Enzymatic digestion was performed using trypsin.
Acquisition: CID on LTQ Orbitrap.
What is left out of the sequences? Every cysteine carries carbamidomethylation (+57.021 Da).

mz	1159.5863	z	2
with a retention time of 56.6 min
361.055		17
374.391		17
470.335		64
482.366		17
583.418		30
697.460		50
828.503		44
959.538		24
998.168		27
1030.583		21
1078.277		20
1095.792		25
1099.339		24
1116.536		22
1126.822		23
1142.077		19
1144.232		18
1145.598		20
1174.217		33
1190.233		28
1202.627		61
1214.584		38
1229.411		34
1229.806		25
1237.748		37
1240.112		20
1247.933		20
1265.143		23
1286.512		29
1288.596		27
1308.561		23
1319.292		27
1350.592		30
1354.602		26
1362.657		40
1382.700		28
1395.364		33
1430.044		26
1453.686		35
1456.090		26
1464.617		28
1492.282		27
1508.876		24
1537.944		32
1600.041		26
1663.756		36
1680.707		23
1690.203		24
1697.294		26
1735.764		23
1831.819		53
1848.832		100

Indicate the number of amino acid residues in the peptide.
20 residues.

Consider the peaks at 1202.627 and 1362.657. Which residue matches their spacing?
The difference is 160.030, which corresponds to cysteine (C) with carbamidomethylation, residue mass 160.031.

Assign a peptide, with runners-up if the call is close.
VLVITEDWCGDAMMNLPILK
Conf.: 99%

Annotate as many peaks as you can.
m/z 470.34: y4
m/z 583.42: y5
m/z 697.46: y6
m/z 828.50: y7
m/z 959.54: y8
m/z 1030.58: y9
m/z 1116.54: b9
m/z 1145.60: y10
m/z 1202.63: y11
m/z 1288.60: b11
m/z 1362.66: y12
m/z 1663.76: y14
m/z 1735.76: b15
m/z 1831.82: b16-NH3
m/z 1848.83: b16

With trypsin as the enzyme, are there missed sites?
None.

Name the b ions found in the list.
b9, b11, b15 and b16.

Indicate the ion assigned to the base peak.
The ion b16 accounts for m/z 1848.832: the first 16 residues (VLVITEDWCGDAMMNL), charge 1+.

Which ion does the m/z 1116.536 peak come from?
Ion: b9. m/z: 1116.536. Corresponds to the first 9 residues (VLVITEDWC), charge 1+.